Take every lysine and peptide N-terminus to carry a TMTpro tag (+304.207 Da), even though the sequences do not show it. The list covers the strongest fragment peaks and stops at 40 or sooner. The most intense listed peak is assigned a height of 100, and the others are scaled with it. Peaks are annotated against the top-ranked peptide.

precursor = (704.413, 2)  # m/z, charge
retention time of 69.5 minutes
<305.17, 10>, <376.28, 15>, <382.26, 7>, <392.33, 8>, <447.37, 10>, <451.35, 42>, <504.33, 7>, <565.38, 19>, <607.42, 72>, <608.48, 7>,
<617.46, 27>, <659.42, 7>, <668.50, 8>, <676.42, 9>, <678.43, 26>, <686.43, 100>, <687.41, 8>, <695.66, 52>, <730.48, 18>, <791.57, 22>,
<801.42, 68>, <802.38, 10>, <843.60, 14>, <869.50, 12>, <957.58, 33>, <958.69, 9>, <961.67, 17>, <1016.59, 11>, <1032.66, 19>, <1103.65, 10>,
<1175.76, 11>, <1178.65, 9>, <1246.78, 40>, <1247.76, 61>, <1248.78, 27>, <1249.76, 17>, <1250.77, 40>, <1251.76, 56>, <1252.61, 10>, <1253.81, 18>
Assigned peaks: 451.35 (y1 +K), 607.42 (y3 +GV), 869.50 (y5 +FD), 1016.59 (y6 +F), 392.33 (b1 +S), 686.43 (b3 +FF), 801.42 (b4 +D), 957.58 (b6 +GV), 668.50 (b3-H2O), 695.66 (p-H2O²⁺), 608.48 (y3+i), 687.41 (b3+i), 802.38 (b4+i), 958.69 (b6+i)
Putative IDs:
1. SFFDGVK (confidence 0.95)
Elemental formula: C54[13C]14H104N10[15N]4O17
Theoretical neutral mass: 1406.8055 Da
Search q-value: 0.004

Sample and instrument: Enzymatic digestion was performed using trypsin. Spectra from Orbitrap Fusion Lumos, fragmentation method CID. Low-resolution MS/MS; allow 0.5 m/z on fragment masses.